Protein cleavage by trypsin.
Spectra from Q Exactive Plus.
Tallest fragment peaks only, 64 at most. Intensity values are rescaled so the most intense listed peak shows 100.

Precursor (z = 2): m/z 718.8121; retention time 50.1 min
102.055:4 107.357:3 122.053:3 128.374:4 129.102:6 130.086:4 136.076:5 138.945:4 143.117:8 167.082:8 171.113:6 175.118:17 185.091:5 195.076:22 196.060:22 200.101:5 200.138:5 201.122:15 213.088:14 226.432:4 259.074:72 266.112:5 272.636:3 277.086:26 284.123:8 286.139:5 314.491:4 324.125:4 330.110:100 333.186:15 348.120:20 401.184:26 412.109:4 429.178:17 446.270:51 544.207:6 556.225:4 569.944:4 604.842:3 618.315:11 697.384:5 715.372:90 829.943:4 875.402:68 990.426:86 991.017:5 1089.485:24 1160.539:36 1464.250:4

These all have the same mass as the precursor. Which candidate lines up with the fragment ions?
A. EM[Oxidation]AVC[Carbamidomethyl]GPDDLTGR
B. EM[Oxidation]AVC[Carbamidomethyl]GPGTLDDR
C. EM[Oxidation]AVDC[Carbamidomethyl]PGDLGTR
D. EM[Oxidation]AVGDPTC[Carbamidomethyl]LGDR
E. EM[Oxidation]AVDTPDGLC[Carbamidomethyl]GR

Option C, EM[Oxidation]AVDC[Carbamidomethyl]PGDLGTR. Matched b and y ion counts: 8 for A, 6 for B, 11 for C, 6 for D and 7 for E.

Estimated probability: 99%
Peak labels: 102.055 is a1; 143.117 is internal AV-28; 171.113 is internal AV; 175.118 is y1; 213.088 is b2-64; 259.074 is b2-18; 277.086 is b2; 284.123 is b3-64; 286.139 is internal AVD; 330.110 is b3-18; 333.186 is y3; 348.120 is b3; 429.178 is b4-18; 446.270 is y4; 544.207 is b5-18; 618.315 is y6; 715.372 is y7; 875.402 is y8; 990.426 is y9; 1089.485 is y10; 1160.539 is y11